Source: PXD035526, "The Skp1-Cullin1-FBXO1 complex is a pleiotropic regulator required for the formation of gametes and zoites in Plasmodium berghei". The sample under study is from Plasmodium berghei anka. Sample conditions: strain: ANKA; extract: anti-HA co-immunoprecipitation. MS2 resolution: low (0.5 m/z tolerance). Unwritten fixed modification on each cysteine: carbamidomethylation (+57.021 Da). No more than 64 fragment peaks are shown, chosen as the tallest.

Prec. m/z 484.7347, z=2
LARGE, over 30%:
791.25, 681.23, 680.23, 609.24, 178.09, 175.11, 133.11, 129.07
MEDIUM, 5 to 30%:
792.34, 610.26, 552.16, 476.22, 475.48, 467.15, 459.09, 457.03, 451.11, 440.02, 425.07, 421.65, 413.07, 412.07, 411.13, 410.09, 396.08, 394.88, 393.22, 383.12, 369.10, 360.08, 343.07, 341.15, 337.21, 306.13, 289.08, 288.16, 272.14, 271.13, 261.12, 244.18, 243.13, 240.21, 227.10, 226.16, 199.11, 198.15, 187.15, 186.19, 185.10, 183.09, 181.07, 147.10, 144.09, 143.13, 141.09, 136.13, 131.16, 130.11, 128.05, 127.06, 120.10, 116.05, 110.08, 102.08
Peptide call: CQAGTYIR, confident, 99%
PTMs: only the fixed ones
Molecular formula: C40H65N13O13S
Intensity explained: 30%
Cleavages seen: 6 of 7
Measured neutral mass: 967.455 Da
Residues whose order the peaks leave open: C1-Q2
Labelled peaks:
a1	133.11
y1	175.11
a2	261.12
y2-NH3 or b2-H2O	271.13
y2	288.16
b2	289.08
b3-NH3	343.07
b3	360.08
y3	451.11
y4	552.16
y5	609.24
y5 isotope	610.26
y6	680.23